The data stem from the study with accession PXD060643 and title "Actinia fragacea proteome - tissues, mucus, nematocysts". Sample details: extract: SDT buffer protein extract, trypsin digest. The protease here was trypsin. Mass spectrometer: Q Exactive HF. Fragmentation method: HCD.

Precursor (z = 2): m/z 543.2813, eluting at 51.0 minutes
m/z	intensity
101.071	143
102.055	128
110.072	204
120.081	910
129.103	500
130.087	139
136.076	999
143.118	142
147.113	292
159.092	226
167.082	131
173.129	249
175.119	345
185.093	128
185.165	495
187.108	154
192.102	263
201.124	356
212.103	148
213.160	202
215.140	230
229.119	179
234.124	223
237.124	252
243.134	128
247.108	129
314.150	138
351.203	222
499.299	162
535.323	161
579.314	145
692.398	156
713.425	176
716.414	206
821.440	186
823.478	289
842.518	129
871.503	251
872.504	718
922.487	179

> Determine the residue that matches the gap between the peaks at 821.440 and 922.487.
Observed 101.047, residue mass 101.048, matched to threonine (T).

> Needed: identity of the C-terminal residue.
Residue: lysine (K).

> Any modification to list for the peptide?
Nope.

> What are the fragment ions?
y1 +K: 147.113
y3 +GF: 351.203
y5 +LD: 579.314
y6 +L: 692.398
y7 +E: 821.440
y8 +T: 922.487
y1-H2O: 129.103
y1-NH3: 130.087
b2-H2O: 247.108
a2: 237.124
imm(E): 102.055
imm(F): 120.081
imm(Y): 136.076

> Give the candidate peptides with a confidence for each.
  YTELLDGFK [confident]

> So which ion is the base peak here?
Ion imm(Y) is the peak at m/z 136.076: the immonium ion of tyrosine.

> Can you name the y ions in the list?
y1, y3, y5, y6, y7 and y8.

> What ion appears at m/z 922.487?
That peak, m/z 922.487, is y8: the last 8 residues (TELLDGFK), charge 1+.